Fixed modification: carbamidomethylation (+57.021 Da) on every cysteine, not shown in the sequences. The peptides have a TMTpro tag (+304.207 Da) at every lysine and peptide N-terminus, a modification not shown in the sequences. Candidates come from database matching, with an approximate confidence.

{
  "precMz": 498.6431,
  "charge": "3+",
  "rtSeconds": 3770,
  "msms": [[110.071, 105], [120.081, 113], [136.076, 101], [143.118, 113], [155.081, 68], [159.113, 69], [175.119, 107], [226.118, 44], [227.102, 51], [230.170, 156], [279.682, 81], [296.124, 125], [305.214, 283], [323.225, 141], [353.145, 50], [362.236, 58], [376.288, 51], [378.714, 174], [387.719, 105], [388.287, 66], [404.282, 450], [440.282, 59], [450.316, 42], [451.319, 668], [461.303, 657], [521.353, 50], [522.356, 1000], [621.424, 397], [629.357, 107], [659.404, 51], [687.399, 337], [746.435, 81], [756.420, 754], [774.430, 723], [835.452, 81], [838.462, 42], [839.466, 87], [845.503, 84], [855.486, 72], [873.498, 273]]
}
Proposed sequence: VGPESVVAK (prob. 99%)
Modified residues: only the fixed ones | Molecular formula: C55[13C]14H118N12[15N]4O19 | Calculated monoisotopic mass: 1492.9110 Da | Precursor error: -2.4 ppm | Source protein: Tenascin-X (TNXB, P22105) | Location: 1338-1346
Interpreted peaks: {"522.356": "y(2)", "756.420": "b(5)-H2O", "774.430": "b(5)", "451.319": "y(1)", "461.303": "b(2)", "404.282": "b(1)", "621.424": "y(3)", "687.399": "b(4)", "305.214": "tag ion", "873.498": "b(6)", "845.503": "a(6)", "746.435": "a(5)", "855.486": "b(6)-H2O", "155.081": "int GP", "659.404": "a(4)", "376.288": "a(1)", "227.102": "int PE"}

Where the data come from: Origin (species): Homo sapiens. Enzymatic digestion was performed using trypsin. MS instrument: Orbitrap Exploris 480 | fragmentation: HCD.